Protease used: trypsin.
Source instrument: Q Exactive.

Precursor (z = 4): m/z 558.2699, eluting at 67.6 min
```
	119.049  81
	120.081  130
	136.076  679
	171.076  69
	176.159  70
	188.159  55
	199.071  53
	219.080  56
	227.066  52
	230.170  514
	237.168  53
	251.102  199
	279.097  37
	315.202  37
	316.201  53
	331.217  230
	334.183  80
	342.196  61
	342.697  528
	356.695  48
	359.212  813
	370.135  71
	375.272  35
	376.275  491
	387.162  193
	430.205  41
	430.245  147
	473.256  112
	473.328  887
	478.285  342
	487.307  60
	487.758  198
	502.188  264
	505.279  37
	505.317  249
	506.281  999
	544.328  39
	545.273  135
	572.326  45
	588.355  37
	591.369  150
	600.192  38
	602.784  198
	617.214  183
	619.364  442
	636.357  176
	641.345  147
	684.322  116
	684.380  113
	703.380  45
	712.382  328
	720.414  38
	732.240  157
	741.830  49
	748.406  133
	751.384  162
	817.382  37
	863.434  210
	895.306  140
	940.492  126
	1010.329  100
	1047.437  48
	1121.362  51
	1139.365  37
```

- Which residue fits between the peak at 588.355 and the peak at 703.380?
  The step is 115.025; aspartate (D) has residue mass 115.027 and matches it.

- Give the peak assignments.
  y1 +K[+229.1629] 376.275
y2 +P 473.328
y2++ 237.168
y3 +D 588.355
y4 +D 703.380
y5++ +R 430.245
y6++ +D 487.758
y7++ +D 545.273
y8++ +D 602.784
y9++ +Y 684.322
y10++ +D 741.830
b1 +[+229.1629]-E 359.212
b2 +F 506.281
b3 +L 619.364
b4 +E 748.406
b5 +D 863.434
a1 331.217
a2 478.285
a3 591.369
a4 720.414
internal-DY-CO 251.102
internal-DY 279.097
internal-DDR 387.162
internal-DDDR 502.188
imm F 120.081
imm Y 136.076
cleaved tag 230.170

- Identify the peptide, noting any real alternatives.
  [+229.1629]-EFLEDYDDDRDDPK[+229.1629]
Probability correct: 0.99